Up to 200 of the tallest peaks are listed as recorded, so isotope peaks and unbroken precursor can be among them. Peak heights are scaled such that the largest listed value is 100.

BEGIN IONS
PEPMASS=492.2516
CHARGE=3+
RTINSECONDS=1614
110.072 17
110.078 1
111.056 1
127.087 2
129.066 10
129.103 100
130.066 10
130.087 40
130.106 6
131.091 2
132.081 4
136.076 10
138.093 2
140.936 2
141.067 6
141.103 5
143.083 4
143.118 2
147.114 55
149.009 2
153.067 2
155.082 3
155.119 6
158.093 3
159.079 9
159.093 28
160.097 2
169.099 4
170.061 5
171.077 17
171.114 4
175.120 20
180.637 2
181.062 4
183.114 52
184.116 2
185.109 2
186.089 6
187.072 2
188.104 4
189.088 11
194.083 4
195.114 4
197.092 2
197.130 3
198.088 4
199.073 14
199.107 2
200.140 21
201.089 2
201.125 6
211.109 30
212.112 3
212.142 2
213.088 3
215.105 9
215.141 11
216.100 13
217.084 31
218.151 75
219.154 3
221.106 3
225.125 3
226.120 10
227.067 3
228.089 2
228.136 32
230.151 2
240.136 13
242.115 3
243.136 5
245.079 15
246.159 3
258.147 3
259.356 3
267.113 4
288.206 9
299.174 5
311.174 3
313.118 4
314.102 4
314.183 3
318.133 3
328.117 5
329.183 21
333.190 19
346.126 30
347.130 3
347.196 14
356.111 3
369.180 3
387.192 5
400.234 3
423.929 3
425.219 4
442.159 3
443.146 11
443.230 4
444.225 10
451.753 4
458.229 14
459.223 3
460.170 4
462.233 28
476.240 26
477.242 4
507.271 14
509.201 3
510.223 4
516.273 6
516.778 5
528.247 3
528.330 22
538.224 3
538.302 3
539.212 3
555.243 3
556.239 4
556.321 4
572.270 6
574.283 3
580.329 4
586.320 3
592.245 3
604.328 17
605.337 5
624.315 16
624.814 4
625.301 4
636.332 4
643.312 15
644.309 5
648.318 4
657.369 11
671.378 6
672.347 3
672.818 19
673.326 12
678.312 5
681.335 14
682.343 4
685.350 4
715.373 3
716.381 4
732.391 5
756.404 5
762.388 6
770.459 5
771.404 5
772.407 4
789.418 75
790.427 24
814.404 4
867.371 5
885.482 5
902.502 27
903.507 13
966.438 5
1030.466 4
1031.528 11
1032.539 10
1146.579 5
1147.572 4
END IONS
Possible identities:
- LNTDELGQKEEAK | confident, 99%
Chemical formula: C61H103N17O25; Calculated mass: 1473.7311 Da; Observed mass: 1473.733 Da; Order taken from the database: none
Peak assignments: [(147.11, "y1"), (218.15, "y2"), (347.20, "y3"), (476.24, "y4"), (604.33, "y5"), (732.39, "y6"), (789.42, "y7"), (902.50, "y8"), (451.75, "y8++"), (1031.53, "y9"), (516.27, "y9++"), (1146.58, "y10"), (624.32, "y11++"), (681.34, "y12++"), (228.14, "b2"), (329.18, "b3"), (129.10, "y1-H2O"), (130.09, "y1-NH3"), (201.13, "y2-NH3"), (458.23, "y4-H2O"), (586.32, "y5-H2O"), (715.37, "y6-NH3"), (771.40, "y7-H2O"), (885.48, "y8-NH3"), (507.27, "y9-H2O++"), (672.82, "y12-NH3++"), (211.11, "b2-NH3"), (311.17, "b3-H2O"), (555.24, "b5-H2O"), (200.14, "a2"), (143.12, "internal LG-CO"), (158.09, "internal GQ-CO"), (171.11, "internal LG"), (186.09, "internal GQ"), (188.10, "internal NT-CO"), (189.09, "internal TD-CO"), (198.09, "internal NT-H2O"), (199.07, "internal TD-H2O"), (201.09, "internal EA"), (215.14, "internal EL-CO"), (216.10, "internal NT"), (217.08, "internal TD"), (225.13, "internal EL-H2O"), (227.07, "internal DE-H2O"), (230.15, "internal KE-CO"), (240.14, "internal KE-H2O"), (243.14, "internal EL"), (245.08, "internal DE"), (258.15, "internal KE"), (299.17, "internal LGQ"), (314.18, "internal GQK"), (328.12, "internal TDE-H2O"), (346.13, "internal TDE"), (369.18, "internal KEE-H2O"), (387.19, "internal KEE"), (443.23, "internal GQKE"), (460.17, "internal NTDE"), (130.11, "y1-H2O M+1"), (131.09, "y1-NH3 M+1"), (212.11, "b2-NH3 M+1"), (219.15, "y2 M+1"), (347.13, "internal TDE M+1"), (477.24, "y4 M+1"), (516.78, "y9++ M+1"), (605.34, "y5 M+1"), (624.81, "y11++ M+1"), (673.33, "y12-NH3++ M+1"), (772.41, "y7-H2O M+1"), (790.43, "y7 M+1"), (903.51, "y8 M+1"), (1032.54, "y9 M+1")]

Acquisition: The sample under study is from Homo sapiens. Spectra were acquired by HCD fragmentation.